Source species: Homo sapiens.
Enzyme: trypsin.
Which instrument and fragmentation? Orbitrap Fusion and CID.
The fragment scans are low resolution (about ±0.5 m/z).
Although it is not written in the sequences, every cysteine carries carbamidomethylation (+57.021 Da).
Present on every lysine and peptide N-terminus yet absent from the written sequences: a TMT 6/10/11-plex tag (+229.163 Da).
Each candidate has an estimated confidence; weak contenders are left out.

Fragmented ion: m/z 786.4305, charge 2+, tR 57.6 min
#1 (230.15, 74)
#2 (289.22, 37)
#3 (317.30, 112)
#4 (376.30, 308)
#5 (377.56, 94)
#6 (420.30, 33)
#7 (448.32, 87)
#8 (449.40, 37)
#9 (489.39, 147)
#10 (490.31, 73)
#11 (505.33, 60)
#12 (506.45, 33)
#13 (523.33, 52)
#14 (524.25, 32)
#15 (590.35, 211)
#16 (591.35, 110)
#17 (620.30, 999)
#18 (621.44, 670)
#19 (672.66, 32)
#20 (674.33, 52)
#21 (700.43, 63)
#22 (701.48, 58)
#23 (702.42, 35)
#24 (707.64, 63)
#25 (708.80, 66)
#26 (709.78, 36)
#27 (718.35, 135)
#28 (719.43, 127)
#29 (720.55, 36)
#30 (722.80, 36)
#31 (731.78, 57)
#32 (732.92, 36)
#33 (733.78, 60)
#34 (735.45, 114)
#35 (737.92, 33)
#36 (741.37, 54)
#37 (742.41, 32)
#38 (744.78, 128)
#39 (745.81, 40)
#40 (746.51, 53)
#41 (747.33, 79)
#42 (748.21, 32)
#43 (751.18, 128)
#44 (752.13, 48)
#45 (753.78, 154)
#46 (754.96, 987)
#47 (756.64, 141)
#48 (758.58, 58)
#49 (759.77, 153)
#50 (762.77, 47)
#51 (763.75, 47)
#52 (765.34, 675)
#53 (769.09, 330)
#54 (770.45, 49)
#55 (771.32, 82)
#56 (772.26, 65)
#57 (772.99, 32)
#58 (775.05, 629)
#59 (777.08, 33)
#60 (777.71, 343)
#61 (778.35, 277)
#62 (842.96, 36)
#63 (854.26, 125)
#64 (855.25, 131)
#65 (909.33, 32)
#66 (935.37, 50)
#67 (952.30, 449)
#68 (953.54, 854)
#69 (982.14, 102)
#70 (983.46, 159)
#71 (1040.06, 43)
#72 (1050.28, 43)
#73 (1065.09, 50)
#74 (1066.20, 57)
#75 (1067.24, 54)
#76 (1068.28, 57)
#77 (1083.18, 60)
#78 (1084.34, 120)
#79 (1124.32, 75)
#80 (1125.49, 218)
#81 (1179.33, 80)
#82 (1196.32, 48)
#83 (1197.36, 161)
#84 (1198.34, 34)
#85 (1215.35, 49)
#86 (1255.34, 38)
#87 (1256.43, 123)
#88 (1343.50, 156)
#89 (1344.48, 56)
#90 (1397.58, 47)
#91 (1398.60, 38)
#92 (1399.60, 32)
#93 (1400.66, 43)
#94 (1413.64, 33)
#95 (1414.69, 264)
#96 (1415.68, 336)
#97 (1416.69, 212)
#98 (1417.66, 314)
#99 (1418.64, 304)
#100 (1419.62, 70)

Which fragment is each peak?
376.30: y1, 489.39: y2, 590.35: y3, 718.35: y4, 317.30: b1, 448.32: b2, 505.33: b3, 620.30: b4, 854.26: b6, 700.43: y4-H2O, 765.34: b5-H2O, 289.22: a1, 420.30: a2, 777.71: precursor-H2O(2+), 591.35: y3 13C

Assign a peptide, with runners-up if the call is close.
1) SMGDYAQTLK (0.99)

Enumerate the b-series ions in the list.
b1, b2, b3, b4 and b6.

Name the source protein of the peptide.
Transmembrane protein 209 (TMEM209, Q96SK2), residues 278 to 287.

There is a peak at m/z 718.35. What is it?
You are looking at y4 at m/z 718.35, which corresponds to the last 4 residues (QTLK), charge 1+.

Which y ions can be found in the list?
y1, y2, y3 and y4.